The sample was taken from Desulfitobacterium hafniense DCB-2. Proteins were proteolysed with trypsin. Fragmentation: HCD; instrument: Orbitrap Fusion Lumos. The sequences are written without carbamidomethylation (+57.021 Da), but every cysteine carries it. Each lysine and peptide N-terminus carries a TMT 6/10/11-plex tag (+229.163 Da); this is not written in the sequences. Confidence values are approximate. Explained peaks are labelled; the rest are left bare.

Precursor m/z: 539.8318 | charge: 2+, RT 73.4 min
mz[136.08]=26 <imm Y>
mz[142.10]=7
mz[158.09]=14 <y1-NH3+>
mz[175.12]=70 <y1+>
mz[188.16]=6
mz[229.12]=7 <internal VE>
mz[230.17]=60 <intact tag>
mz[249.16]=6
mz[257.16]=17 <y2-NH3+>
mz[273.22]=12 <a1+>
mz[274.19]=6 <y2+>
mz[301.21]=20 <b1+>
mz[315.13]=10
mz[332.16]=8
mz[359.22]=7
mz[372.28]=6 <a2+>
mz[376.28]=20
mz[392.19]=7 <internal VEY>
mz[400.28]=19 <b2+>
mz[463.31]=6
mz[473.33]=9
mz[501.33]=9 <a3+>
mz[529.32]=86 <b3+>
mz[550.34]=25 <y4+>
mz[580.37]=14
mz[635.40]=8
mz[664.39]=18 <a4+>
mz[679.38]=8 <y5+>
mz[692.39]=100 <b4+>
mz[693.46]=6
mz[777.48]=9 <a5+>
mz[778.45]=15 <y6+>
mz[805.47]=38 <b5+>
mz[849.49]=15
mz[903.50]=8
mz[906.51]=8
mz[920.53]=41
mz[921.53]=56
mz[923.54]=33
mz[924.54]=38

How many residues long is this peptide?
7 residues long.

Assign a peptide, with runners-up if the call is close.
AVEYIVR [very high]

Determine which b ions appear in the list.
b1, b2, b3, b4 and b5.

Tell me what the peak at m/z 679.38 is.
The peak at m/z 679.38 is assigned to y5+, which represents the last 5 residues (EYIVR), charge 1+.

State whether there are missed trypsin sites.
None present.